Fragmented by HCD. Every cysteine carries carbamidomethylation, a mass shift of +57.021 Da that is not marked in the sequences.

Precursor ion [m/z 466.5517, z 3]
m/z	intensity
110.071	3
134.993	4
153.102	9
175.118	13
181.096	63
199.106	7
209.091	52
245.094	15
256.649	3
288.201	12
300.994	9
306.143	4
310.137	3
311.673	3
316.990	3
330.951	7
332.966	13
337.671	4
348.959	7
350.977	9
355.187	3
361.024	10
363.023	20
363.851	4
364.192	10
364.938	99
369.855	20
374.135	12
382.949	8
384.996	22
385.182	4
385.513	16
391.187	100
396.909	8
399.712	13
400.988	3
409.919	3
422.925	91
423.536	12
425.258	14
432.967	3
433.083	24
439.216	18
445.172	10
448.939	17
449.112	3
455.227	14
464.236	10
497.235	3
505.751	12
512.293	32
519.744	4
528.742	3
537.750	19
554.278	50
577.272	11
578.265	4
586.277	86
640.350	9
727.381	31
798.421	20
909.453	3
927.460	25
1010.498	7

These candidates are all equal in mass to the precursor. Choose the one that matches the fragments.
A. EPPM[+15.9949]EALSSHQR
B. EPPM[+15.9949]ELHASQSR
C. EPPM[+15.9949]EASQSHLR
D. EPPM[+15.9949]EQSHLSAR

The peptide is EPPM[+15.9949]EASQSHLR (C).

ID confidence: firm
Explained peaks:
  110.071 H immonium
  175.118 y1
  199.106 a2
  209.091 b2-H2O
  256.649 y4 2+
  288.201 y2
  306.143 b3-H2O
  311.673 y5-H2O 2+
  355.187 y6-H2O 2+
  364.192 y6 2+
  374.135 internal-PM[+15.9949]E
  391.187 y10 3+
  399.712 y7 2+
  423.536 y11 3+
  425.258 y3
  445.172 internal-PM[+15.9949]EA
  455.227 y8-H2O 2+
  464.236 y8 2+
  505.751 y9-CH4SO 2+
  512.293 y4
  528.742 y9-H2O 2+
  537.750 y9 2+
  554.278 y10-CH4SO 2+
  577.272 y10-H2O 2+
  586.277 y10 2+
  640.350 y5
  727.381 y6
  798.421 y7
  909.453 y8-H2O
  927.460 y8
  1010.498 y9-CH4SO